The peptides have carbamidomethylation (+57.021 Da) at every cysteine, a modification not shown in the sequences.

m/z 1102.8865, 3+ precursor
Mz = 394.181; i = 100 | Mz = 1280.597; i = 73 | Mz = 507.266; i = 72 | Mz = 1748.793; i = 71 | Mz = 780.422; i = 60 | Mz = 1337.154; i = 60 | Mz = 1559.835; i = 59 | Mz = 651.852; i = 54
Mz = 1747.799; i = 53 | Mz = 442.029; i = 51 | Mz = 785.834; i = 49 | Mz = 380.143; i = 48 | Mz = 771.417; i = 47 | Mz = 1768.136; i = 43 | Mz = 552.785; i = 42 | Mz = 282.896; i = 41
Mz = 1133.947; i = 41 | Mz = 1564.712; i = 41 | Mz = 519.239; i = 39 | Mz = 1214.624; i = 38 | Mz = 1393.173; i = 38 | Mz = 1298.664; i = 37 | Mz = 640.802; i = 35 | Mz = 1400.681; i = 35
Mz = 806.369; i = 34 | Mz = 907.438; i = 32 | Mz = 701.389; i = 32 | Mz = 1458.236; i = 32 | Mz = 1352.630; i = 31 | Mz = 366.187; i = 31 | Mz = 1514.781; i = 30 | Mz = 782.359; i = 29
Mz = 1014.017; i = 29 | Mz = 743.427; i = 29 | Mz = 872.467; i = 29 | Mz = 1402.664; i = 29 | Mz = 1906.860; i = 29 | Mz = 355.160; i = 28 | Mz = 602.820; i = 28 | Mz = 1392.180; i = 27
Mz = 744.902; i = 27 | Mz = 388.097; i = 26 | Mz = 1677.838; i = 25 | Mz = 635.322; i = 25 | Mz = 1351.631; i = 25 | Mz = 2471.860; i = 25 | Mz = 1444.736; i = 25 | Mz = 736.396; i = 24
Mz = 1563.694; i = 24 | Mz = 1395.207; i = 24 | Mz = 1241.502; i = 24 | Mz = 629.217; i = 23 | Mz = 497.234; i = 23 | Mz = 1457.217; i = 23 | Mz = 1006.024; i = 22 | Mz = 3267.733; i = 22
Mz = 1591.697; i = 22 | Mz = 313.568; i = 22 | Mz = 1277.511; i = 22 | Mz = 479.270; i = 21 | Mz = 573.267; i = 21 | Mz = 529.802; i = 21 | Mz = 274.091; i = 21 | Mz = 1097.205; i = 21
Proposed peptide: ANAHIQGGAQRVVVSAPSPDAPMFVMGVNEEK (prob. 0.90)
Molecular formula: C142H228N42O45S2
Calculated monoisotopic mass: 3305.6285 Da
Share of listed intensity explained: 51%
Protein: Glyceraldehyde-3-phosphate dehydrogenase (GAPDHS, A0A671WFH9)
Protein's organism: Sparus aurata
Fragment assignments:
m/z 394.18: b4
m/z 1280.60: y11
m/z 507.27: b5
m/z 1748.79: y16 isotope
m/z 780.42: b16²⁺
m/z 1559.84: b16
m/z 651.85: b13²⁺
m/z 1747.80: y16
m/z 771.42: b16-H2O²⁺
m/z 552.79: b11²⁺
m/z 519.24: y4
m/z 640.80: y11²⁺
m/z 1400.68: y27²⁺
m/z 806.37: y7
m/z 701.39: b14²⁺
m/z 1352.63: y12 isotope
m/z 366.19: a4
m/z 782.36: y14²⁺
m/z 1014.02: b21²⁺
m/z 872.47: b18²⁺
m/z 1392.18: y27-NH3²⁺
m/z 744.90: b15²⁺
m/z 635.32: b6
m/z 1351.63: y12
m/z 736.40: b15-NH3²⁺
m/z 1457.22: y28²⁺
m/z 479.27: a5
m/z 1097.21: precursor-NH3³⁺

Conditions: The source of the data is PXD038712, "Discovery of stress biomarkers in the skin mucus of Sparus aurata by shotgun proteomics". The sample was taken from Sparus aurata. The protease here was trypsin. Instrument | Q Exactive.